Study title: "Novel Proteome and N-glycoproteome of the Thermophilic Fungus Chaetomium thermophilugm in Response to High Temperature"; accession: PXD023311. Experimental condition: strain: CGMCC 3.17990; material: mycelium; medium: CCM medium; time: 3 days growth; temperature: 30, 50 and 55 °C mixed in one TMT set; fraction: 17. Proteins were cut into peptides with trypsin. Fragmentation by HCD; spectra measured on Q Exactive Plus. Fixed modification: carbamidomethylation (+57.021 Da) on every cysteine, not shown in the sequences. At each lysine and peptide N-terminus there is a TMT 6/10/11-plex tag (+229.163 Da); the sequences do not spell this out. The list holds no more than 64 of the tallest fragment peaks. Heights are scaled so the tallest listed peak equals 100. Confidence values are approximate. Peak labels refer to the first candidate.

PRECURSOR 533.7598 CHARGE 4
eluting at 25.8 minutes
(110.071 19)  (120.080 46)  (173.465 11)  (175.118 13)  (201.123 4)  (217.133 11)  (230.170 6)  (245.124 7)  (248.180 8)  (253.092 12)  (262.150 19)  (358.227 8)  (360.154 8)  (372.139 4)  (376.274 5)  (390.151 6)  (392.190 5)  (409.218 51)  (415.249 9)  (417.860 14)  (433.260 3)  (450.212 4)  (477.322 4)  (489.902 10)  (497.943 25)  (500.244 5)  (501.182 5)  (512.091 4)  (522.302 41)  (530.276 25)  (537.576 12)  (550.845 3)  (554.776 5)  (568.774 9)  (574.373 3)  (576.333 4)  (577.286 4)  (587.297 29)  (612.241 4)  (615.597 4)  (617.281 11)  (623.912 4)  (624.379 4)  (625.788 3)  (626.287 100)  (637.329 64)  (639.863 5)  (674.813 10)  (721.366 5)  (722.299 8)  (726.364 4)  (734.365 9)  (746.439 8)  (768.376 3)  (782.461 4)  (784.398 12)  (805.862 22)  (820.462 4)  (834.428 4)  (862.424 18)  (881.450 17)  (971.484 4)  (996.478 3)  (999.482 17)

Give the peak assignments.
| m/z | ion |
|---|---|
| 626.287 | b9(2+) |
| 637.329 | y5 |
| 409.218 | y3 |
| 120.080 | F immonium |
| 522.302 | y4 |
| 587.297 | b4 |
| 530.276 | b3 |
| 805.862 | b12(2+) |
| 110.071 | H immonium |
| 262.150 | y2 |
| 862.424 | b6 |
| 881.450 | y7 |
| 999.482 | b7 |
| 417.860 | b9(3+) |
| 175.118 | y1 |
| 784.398 | y6 |
| 537.576 | b12(3+) |
| 253.092 | int HD |
| 617.281 | b9-18(2+) |
| 674.813 | b10(2+) |
| 568.774 | b8(2+) |
| 734.365 | b5 |
| 415.249 | b2 |
| 360.154 | int DPF |
| 358.227 | b1 |
| 245.124 | y2-17 |
| 230.170 | tag ion |
| 390.151 | int HHD |
| 500.244 | b7(2+) |
| 392.190 | y3-17 |
| 450.212 | b10(3+) |
| 971.484 | a7 |
| 834.428 | a6 |
| 996.478 | y8 |

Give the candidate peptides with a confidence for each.
QGN(+0.98)GFQHHDPFDLFSR (99%)

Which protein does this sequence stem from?
Uncharacterized protein (CTHT_0063730, G0SEH1, Chaetomium thermophilum), residues 97 to 112.